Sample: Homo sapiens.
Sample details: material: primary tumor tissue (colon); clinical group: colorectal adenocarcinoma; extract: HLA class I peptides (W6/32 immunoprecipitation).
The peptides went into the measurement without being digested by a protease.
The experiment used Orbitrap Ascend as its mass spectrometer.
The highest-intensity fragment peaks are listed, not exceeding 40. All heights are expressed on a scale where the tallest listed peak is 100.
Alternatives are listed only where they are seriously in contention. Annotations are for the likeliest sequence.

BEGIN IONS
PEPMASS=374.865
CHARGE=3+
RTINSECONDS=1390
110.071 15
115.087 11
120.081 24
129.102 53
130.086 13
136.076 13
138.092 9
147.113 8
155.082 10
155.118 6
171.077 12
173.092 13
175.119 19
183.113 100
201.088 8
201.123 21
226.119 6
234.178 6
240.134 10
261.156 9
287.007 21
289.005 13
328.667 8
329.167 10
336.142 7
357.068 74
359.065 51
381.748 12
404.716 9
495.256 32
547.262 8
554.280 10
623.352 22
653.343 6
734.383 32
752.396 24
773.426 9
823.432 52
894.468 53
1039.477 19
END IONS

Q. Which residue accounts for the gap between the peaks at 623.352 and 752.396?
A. A difference of 129.044 is observed; it matches glutamate (E), residue mass 129.043.

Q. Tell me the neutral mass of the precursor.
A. 1121.573 Da, the result of (m/z minus 1.00728) times 3.

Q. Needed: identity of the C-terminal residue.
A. The residue is lysine (K).

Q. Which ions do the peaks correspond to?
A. immonium F 120.081, y1-H2O 129.102, y1-NH3 130.086, y1 147.113, a2 201.123, y2 261.156, y4 495.256, y5 623.352, y6-H2O 734.383, y6 752.396, y7 823.432, y8 894.468

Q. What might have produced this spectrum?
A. EVAAEKSFNK [secure]

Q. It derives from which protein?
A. Pre-mRNA-splicing factor RBM22 (RBM22, Q9NW64), residues 281 to 290.

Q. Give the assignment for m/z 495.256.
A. m/z: 495.256 | Ion: y4 | Description: the last 4 residues (SFNK), charge 1+

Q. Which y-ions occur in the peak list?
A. y1, y2, y4, y5, y6, y7 and y8.